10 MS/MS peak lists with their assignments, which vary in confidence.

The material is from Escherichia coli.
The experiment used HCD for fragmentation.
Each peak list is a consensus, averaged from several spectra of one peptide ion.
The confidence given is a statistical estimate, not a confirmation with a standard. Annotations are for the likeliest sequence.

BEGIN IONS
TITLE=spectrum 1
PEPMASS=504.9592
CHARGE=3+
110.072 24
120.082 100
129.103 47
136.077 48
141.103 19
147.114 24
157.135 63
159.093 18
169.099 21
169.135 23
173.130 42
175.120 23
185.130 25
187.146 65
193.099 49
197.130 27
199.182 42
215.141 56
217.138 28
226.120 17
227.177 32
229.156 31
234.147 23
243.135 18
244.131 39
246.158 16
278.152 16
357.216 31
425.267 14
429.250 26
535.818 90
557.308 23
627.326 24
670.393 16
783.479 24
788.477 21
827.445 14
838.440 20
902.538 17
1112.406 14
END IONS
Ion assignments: 147.114 (y1); 234.147 (y2); 902.538 (y8); 535.818 (y10 2+); 243.135 (b2); 129.103 (y1-H2O); 215.141 (a2)
Match: ELSLPAANLKLESK
Confidence: fairly confident

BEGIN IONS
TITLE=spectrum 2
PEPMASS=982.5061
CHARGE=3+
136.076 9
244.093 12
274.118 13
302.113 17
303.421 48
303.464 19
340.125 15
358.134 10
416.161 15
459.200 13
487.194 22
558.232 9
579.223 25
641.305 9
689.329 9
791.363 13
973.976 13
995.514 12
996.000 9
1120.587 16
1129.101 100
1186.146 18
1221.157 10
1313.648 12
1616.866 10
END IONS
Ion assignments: 1616.866 (y16); 995.514 (y19 2+); 1129.101 (y22 2+); 1221.157 (y24 2+); 244.093 (b2); 358.134 (b3); 689.329 (b6); 1120.587 (y22-NH3 2+); 340.125 (b3-H2O); 487.194 (b4-H2O); 558.232 (b5-H2O); 641.305 (int(PAVNC[+57.0215]V)); 996.000 (y19 2+ isotope)
Match: ENNFALPAVNC[+57.0215]VGTDSINAVLETAAKVK
Confidence: tentative

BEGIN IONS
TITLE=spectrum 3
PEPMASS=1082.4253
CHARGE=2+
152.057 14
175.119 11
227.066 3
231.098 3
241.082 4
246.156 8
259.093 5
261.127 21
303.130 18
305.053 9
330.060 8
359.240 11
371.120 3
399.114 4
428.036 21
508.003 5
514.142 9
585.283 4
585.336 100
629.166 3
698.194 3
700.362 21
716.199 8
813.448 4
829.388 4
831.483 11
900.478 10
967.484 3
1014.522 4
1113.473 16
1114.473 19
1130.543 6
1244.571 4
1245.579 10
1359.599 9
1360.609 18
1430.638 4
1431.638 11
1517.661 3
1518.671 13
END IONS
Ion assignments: 175.119 (y1); 246.156 (y2); 359.240 (y3); 585.336 (y5); 700.362 (y6); 813.448 (y7); 900.478 (y8); 1014.522 (y9); 1244.571 (y11); 1359.599 (y12); 1430.638 (y13); 1517.661 (y14); 227.066 (b2-H2O); 399.114 (b4-H2O); 514.142 (b5-H2O); 629.166 (b6-H2O); 716.199 (b7-H2O)
Match: EDGDDDSADDDNSIDPELAR
Confidence: confident

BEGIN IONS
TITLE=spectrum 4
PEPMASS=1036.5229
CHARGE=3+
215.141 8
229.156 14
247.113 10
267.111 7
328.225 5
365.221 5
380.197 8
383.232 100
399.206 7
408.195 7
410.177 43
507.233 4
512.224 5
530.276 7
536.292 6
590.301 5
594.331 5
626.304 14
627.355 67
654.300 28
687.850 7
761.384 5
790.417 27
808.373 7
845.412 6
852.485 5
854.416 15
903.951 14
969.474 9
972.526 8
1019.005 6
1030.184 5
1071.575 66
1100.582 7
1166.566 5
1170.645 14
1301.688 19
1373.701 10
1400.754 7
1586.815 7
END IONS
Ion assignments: 1071.575 (y9); 536.292 (y9 2+); 1170.645 (y10); 1301.688 (y11); 1400.754 (y12); 1586.815 (y14); 267.111 (b2); 380.197 (b3); 687.850 (b11 2+); 761.384 (b12 2+); 854.416 (b14 2+); 903.951 (b15 2+); 969.474 (b16 2+); 1019.005 (b17 2+); 1166.566 (y20-H2O 2+); 845.412 (b14-H2O 2+)
Match: EHIKLHNMEELFGEVMVPTEEVVEIR
Confidence: fairly confident

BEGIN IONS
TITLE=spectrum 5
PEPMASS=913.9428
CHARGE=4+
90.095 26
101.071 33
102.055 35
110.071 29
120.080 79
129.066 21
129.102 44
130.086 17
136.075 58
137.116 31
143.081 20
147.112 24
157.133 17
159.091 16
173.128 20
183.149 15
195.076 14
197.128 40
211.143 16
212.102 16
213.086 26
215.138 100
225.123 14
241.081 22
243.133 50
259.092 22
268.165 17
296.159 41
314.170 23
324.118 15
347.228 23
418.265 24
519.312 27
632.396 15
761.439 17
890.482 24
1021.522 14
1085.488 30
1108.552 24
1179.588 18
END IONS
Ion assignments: 147.112 (y1); 347.228 (y3); 418.265 (y4); 519.312 (y5); 632.396 (y6); 761.439 (y7); 890.482 (y8); 1021.522 (y9); 1108.552 (y10); 1179.588 (y11); 243.133 (b2); 314.170 (b3); 129.102 (y1-H2O); 130.086 (y1-NH3); 225.123 (b2-H2O); 296.159 (b3-H2O); 102.055 (a1); 215.138 (a2); 129.066 (int(AG)); 143.081 (int(AA)); 241.081 (int(EE-H2O)); 259.092 (int(EE)); 101.071 (immonium Q)
Match: EIAAGNTDLSSRTEQQASALEETAASMEQ[+0.9840]LTATVK
Confidence: fairly confident

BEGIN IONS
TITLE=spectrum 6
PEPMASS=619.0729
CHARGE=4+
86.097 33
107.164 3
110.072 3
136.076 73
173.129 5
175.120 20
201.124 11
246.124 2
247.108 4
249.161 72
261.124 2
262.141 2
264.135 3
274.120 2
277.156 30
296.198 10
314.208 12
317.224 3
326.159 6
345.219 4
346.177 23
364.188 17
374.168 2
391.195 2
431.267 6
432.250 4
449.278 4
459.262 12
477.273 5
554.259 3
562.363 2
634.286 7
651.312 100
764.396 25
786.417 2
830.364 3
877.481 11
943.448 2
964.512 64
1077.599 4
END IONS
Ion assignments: 262.141 (y2); 830.364 (y6); 943.448 (y7); 1077.599 (y18-H2O 2+); 274.120 (a2); 86.097 (immonium L/I); 110.072 (immonium H); 136.076 (immonium Y)
Match: DWLAKQYITALNIIHYMHDK
Confidence: tentative

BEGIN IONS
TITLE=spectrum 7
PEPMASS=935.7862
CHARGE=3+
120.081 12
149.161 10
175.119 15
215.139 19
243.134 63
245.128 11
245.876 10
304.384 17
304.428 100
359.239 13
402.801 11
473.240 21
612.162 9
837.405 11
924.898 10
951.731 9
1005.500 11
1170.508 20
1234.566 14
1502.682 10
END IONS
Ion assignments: 175.119 (y1); 359.239 (y3); 837.405 (y7); 1170.508 (y10); 243.134 (b2); 1234.566 (y12-CH4SO); 215.139 (a2); 245.128 (int(PF)); 473.240 (int(PFLD)); 120.081 (immonium F)
Match: ELIPFLDIAYQGFGAGM[+15.9949]EEDAYAIR
Confidence: fairly confident

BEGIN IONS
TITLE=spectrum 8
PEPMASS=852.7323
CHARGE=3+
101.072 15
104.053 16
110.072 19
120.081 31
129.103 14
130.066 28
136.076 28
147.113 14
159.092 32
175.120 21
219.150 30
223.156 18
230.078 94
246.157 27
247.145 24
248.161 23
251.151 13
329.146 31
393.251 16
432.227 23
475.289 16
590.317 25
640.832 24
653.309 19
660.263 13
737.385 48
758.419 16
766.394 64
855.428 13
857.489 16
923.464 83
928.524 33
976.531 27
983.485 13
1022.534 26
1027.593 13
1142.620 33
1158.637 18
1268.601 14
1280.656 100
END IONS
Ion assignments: 147.113 (y1); 248.161 (y2); 475.289 (y4); 590.317 (y5); 737.385 (y6); 923.464 (y7); 1022.534 (y8); 1268.601 (y10); 230.078 (b2); 329.146 (b3); 129.103 (y1-H2O); 660.263 (b6-NH3); 101.072 (immonium Q); 104.053 (immonium M); 120.081 (immonium F); 136.076 (immonium Y); 159.092 (immonium W)
Match: DNVQGYQQGLNADMVWFDQVTK
Confidence: fairly confident

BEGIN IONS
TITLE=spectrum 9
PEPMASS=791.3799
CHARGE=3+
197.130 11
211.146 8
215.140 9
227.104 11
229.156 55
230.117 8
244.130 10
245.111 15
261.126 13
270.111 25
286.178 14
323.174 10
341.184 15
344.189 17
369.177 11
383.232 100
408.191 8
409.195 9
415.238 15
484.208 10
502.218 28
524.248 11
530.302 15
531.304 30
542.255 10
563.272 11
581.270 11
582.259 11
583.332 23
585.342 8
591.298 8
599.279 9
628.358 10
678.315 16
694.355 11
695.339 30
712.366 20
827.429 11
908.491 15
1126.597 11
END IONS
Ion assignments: 502.218 (y5); 542.255 (b5); 599.279 (b6); 712.366 (b7); 908.491 (b9); 1126.597 (b11); 484.208 (y5-H2O); 524.248 (b5-H2O); 581.270 (b6-H2O); 582.259 (b6-NH3); 694.355 (b7-H2O); 695.339 (b7-NH3); 270.111 (int(PDG)); 369.177 (int(PDGV)); 415.238 (int(PVFA))
Match: EANNLGIPVFAIVDTNSDPDGVD
Confidence: fairly confident

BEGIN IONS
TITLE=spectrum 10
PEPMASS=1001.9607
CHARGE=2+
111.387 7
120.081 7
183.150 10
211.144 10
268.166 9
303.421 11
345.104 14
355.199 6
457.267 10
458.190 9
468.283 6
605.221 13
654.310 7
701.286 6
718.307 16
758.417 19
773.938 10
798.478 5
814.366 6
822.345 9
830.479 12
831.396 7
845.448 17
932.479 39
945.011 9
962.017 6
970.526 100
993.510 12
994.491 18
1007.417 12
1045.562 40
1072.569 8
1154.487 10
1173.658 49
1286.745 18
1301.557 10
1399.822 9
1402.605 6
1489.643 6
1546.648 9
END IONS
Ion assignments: 457.267 (y4); 822.345 (b7); 1007.417 (b9); 1154.487 (b10); 1301.557 (b11); 1402.605 (b12); 1489.643 (b13); 1546.648 (b14); 120.081 (immonium F)
Match: DRGDTYNGQFFTSGPLID
Confidence: fairly confident